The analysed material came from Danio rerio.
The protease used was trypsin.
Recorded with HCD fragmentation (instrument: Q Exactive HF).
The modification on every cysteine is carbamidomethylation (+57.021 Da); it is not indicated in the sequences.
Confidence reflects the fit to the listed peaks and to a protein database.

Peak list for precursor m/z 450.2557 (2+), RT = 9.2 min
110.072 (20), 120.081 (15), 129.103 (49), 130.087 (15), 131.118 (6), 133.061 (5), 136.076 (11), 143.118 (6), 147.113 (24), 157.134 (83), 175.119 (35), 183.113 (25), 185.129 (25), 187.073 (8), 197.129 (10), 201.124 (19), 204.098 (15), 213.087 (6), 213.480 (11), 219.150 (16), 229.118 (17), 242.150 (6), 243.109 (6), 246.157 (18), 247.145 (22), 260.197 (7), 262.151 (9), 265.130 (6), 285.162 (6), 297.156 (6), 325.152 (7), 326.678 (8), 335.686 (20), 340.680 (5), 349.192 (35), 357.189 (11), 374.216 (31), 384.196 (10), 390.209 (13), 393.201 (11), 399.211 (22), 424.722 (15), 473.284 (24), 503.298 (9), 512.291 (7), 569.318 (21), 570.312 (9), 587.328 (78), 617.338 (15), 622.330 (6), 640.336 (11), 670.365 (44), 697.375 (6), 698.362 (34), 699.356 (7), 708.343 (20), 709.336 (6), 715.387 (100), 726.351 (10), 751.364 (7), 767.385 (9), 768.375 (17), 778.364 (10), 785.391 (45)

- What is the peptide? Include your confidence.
  ALQNVQAR [near certain, 98%]

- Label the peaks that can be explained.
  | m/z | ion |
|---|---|
| 157.134 | a2 |
| 175.119 | y1 |
| 185.129 | b2 |
| 246.157 | y2 |
| 357.189 | y3-NH3 |
| 374.216 | y3 |
| 473.284 | y4 |
| 587.328 | y5 |
| 698.362 | y6-NH3 |
| 715.387 | y6 |

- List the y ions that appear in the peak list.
  y1, y2, y3, y4, y5 and y6.

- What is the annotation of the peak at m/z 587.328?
  The m/z 587.328 peak is y5, meaning the last 5 residues (NVQAR), charge 1+.

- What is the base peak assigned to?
  Ion y6 is the peak at m/z 715.387: the last 6 residues (QNVQAR), charge 1+.